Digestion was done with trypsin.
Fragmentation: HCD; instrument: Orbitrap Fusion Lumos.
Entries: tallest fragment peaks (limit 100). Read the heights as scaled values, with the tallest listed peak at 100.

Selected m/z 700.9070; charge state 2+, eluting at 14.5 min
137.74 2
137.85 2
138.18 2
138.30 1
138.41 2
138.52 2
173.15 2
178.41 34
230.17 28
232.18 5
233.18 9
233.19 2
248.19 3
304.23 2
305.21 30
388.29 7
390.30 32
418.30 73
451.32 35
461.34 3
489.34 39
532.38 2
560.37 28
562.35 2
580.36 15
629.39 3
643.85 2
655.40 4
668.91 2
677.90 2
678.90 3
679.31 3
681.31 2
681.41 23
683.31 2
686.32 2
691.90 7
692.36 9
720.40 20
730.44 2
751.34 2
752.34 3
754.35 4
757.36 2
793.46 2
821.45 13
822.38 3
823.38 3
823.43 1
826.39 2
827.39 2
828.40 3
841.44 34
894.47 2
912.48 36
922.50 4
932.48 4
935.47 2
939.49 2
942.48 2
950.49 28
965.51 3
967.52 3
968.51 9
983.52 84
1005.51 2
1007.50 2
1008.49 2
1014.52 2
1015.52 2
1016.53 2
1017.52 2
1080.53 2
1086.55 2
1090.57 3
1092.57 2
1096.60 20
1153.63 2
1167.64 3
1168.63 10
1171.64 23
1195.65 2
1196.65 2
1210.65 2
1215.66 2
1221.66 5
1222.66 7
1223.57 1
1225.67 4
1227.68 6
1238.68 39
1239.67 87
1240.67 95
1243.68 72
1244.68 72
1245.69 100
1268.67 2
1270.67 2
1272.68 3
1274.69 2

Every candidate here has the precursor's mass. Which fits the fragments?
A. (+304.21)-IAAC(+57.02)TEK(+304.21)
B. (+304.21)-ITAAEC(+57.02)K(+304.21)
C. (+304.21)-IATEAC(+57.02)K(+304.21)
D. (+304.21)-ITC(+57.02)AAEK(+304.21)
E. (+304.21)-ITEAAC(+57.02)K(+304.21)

A = (+304.21)-IAAC(+57.02)TEK(+304.21).

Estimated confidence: 99%
Assigned peaks:
983.52  y6+
418.30  b1+
489.34  b2+
912.48  y5+
451.32  y1+
841.44  y4+
390.30  a1+
305.21  cleaved tag
950.49  b6+
560.37  b3+
681.41  y3+
720.40  b4+
580.36  y2+
821.45  b5+
691.90  prec-H2O++
922.50  a6+
932.48  b6-H2O+
461.34  a2+
965.51  y6-H2O+
793.46  a5+
562.35  y2-H2O+
532.38  a3+
894.47  y5-H2O+
823.43  y4-H2O+